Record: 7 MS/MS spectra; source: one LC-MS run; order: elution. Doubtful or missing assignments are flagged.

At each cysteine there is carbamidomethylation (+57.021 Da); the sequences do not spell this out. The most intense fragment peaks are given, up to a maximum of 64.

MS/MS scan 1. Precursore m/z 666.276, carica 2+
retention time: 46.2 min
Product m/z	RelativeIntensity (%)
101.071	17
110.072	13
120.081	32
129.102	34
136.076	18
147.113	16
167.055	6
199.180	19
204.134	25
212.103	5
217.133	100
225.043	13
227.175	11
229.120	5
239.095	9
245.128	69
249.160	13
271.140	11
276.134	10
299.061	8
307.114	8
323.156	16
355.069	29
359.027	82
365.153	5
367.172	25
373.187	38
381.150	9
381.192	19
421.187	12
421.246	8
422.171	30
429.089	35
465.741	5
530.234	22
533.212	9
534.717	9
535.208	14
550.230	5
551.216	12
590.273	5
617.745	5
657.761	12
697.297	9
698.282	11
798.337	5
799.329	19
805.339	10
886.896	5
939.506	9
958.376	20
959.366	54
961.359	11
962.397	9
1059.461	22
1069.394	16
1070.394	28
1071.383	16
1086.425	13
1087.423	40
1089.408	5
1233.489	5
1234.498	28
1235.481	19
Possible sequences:
1. PFQ[Deamidated]CTFEGCGK - good
2. PFQCTFEGCGK selected as M+1 - speculative
Calculated monoisotopic mass: 1330.5322 Da
Explained intensity: 35%
Fragment matches (best match):
m/z 120.081: F immonium
m/z 129.102: y1-18
m/z 147.113: y1
m/z 204.134: y2
m/z 217.133: a2
m/z 245.128: b2
m/z 421.187: y4
m/z 535.208: y9-18(2+)
m/z 550.230: y5
m/z 617.745: y10(2+)
m/z 657.761: parent-17(2+)
m/z 697.297: y6
m/z 958.376: y8
m/z 1070.394: y9-17
m/z 1087.423: y9

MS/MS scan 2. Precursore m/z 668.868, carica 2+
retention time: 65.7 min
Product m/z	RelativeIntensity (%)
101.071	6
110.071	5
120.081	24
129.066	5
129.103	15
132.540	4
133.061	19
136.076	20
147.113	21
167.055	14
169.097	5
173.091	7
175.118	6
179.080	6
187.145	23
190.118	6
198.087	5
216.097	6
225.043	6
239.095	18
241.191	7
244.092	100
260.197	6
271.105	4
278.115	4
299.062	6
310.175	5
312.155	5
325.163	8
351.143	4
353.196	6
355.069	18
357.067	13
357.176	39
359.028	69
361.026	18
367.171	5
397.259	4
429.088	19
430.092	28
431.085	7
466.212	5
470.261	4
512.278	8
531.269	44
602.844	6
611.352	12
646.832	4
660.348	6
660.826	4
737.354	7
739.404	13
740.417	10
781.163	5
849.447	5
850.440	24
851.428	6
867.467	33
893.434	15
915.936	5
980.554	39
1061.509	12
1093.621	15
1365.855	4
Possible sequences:
1. N[Deamidated]QLLQQVDHLK - tentative
2. NQ[Deamidated]LLQQVDHLK - tentative
Fragment matches (best match):
m/z 101.071: Q immonium
m/z 110.071: H immonium
m/z 129.103: y1-18
m/z 147.113: y1
m/z 216.097: a2
m/z 244.092: b2
m/z 260.197: y2
m/z 357.176: b3
m/z 397.259: y3
m/z 470.261: b4
m/z 512.278: y4
m/z 602.844: y10-17(2+)
m/z 611.352: y5
m/z 660.348: parent-17(2+)
m/z 739.404: y6
m/z 849.447: y7-18
m/z 850.440: y7-17
m/z 867.467: y7
m/z 980.554: y8
m/z 1093.621: y9

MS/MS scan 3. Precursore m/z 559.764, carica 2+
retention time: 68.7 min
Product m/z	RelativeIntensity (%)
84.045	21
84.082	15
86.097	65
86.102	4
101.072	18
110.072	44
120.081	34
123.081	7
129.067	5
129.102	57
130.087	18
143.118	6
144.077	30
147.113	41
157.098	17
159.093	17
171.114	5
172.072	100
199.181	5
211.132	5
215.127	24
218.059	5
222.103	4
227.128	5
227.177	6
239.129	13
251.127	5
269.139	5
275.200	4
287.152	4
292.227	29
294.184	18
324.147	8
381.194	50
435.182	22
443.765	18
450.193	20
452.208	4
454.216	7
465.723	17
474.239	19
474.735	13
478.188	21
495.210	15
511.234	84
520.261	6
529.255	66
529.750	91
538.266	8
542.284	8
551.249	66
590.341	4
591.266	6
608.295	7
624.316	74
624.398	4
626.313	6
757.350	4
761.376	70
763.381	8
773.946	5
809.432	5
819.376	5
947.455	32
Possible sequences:
1. [Carbamyl]-QWHLGCFK - firm
Calculated monoisotopic mass: 1117.5127 Da
Explained intensity: 67%
Fragment matches:
m/z 84.045: Q-17 immonium
m/z 84.082: K-17 immonium
m/z 86.097: L/I immonium
m/z 101.072: Q immonium
m/z 110.072: H immonium
m/z 120.081: F immonium
m/z 129.102: y1-18
m/z 130.087: y1-17
m/z 143.118: int. LG-28
m/z 144.077: a1
m/z 147.113: y1
m/z 159.093: W immonium
m/z 171.114: int. LG
m/z 172.072: b1
m/z 218.059: int. GC
m/z 294.184: y2
m/z 324.147: int. WH
m/z 381.194: y6(2+)
m/z 454.216: y3
m/z 465.723: y7-17(2+)
m/z 478.188: b3-17
m/z 495.210: b3
m/z 511.234: y4
m/z 551.249: parent-17(2+)
m/z 591.266: b4-17
m/z 608.295: b4
m/z 624.316: y5
m/z 761.376: y6
m/z 947.455: y7

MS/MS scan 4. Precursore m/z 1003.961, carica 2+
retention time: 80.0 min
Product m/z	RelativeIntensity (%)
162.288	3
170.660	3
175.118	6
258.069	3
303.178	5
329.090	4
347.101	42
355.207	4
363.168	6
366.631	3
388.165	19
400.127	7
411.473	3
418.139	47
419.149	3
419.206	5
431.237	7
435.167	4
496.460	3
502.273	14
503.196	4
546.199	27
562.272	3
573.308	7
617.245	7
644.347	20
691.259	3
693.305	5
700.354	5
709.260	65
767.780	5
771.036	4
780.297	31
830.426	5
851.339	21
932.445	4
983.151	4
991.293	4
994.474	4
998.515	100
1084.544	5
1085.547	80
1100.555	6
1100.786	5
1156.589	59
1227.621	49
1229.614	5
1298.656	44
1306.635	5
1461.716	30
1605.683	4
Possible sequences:
1. [Carbamyl]-DMGAQYAAASPAWAAAQQR - firm
Calculated monoisotopic mass: 2005.9065 Da
Explained intensity: 86%
Fragment matches:
m/z 175.118: y1
m/z 303.178: y2
m/z 329.090: b3-18
m/z 347.101: b3
m/z 363.168: int. AQY
m/z 388.165: int. MGAQ
m/z 400.127: b4-18
m/z 418.139: b4
m/z 431.237: y3
m/z 502.273: y4
m/z 546.199: b5
m/z 573.308: y5
m/z 644.347: y6
m/z 709.260: b6
m/z 780.297: b7
m/z 830.426: y7
m/z 851.339: b8
m/z 998.515: y9
m/z 1085.547: y10
m/z 1156.589: y11
m/z 1227.621: y12
m/z 1298.656: y13
m/z 1461.716: y14

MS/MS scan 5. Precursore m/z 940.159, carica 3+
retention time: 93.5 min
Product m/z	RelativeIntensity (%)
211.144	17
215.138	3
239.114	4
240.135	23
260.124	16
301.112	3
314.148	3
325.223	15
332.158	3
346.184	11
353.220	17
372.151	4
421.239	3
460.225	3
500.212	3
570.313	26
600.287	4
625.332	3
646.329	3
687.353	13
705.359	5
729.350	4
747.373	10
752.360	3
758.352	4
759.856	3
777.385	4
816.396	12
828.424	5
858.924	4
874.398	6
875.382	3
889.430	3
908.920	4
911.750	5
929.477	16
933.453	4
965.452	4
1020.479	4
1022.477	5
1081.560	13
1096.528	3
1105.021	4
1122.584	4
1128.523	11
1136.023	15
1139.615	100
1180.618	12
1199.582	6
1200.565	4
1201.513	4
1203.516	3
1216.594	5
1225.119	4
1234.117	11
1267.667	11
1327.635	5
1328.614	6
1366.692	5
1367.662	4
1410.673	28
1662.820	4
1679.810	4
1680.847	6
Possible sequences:
1. AAPLPGPTTAGFVGENAQPILENNIGNR - good
Calculated monoisotopic mass: 2817.4410 Da
Explained intensity: 58%
Fragment matches:
m/z 211.144: int. PL
m/z 240.135: b3
m/z 301.112: int. GEN
m/z 314.148: int. NAQ
m/z 325.223: a4
m/z 346.184: y3
m/z 353.220: b4
m/z 372.151: int. GENA
m/z 570.313: y10(2+)
m/z 625.332: y11-18(2+)
m/z 687.353: y6
m/z 816.396: y7
m/z 929.477: y8
m/z 1081.560: b12
m/z 1122.584: y10-17
m/z 1139.615: y10
m/z 1180.618: b13
m/z 1225.119: y24-17(2+)
m/z 1267.667: y11
m/z 1366.692: b15
m/z 1662.820: b18-17
m/z 1679.810: b18

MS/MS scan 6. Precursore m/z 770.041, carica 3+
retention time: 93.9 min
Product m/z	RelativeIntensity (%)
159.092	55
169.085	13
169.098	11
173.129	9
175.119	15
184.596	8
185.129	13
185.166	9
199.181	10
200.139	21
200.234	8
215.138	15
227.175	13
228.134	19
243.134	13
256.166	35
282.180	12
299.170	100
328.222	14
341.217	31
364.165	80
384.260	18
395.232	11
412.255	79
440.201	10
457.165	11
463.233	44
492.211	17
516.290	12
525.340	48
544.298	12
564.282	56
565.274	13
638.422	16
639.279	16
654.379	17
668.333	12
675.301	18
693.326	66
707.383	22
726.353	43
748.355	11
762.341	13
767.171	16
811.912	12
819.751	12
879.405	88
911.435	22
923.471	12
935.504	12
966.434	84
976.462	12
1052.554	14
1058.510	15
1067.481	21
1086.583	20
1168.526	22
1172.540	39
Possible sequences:
1. AINILLEGNSDTTSWETVGCK - firm
Calculated monoisotopic mass: 2307.1053 Da
Explained intensity: 64%
Fragment matches:
m/z 159.092: W immonium
m/z 185.129: b2
m/z 199.181: int. IL-28
m/z 200.139: int. IN-28
m/z 215.138: int. LE-28
m/z 227.175: int. IL
m/z 228.134: int. IN
m/z 243.134: int. LE
m/z 299.170: b3
m/z 341.217: int. INI
m/z 364.165: y3
m/z 384.260: a4
m/z 395.232: b4-17
m/z 412.255: b4
m/z 440.201: y7(2+)
m/z 463.233: y4
m/z 525.340: b5
m/z 564.282: y5
m/z 638.422: b6
m/z 693.326: y6
m/z 879.405: y7
m/z 966.434: y8
m/z 1067.481: y9
m/z 1168.526: y10

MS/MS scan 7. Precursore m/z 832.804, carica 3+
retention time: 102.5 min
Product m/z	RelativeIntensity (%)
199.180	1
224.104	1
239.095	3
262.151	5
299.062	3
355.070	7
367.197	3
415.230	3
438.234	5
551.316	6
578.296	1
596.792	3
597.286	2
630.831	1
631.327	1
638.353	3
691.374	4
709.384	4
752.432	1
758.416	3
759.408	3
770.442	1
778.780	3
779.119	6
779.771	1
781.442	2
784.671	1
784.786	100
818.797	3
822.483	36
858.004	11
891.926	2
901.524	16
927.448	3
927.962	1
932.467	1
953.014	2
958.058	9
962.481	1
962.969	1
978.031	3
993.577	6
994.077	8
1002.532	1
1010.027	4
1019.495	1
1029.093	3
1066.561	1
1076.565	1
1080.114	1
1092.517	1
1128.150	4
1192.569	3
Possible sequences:
1. [Carbamyl]-TPPTAALSAPPPLISTLGGRPVSPR - good
Calculated monoisotopic mass: 2495.3860 Da
Explained intensity: 69%
Fragment matches:
m/z 224.104: b2-18
m/z 367.197: int. PPTA
m/z 438.234: int. PPTAA
m/z 551.316: int. PPTAAL
m/z 752.432: y23(3+)
m/z 784.786: y24(3+)
m/z 822.483: y16(2+)
m/z 858.004: y17(2+)
m/z 901.524: y18(2+)
m/z 932.467: b10-18
m/z 958.058: y19(2+)
m/z 993.577: y20(2+)
m/z 994.077: y20(2+)+i
m/z 1029.093: y21(2+)
m/z 1128.150: y23(2+)

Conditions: The sample was sourced from Homo sapiens. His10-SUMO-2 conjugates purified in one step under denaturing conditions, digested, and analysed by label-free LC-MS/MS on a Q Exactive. Recorded for this sample: strain: U2OS; extract: His10-SUMO-2 conjugate purification (denaturing). Digest: trypsin. Fragmentation type: HCD.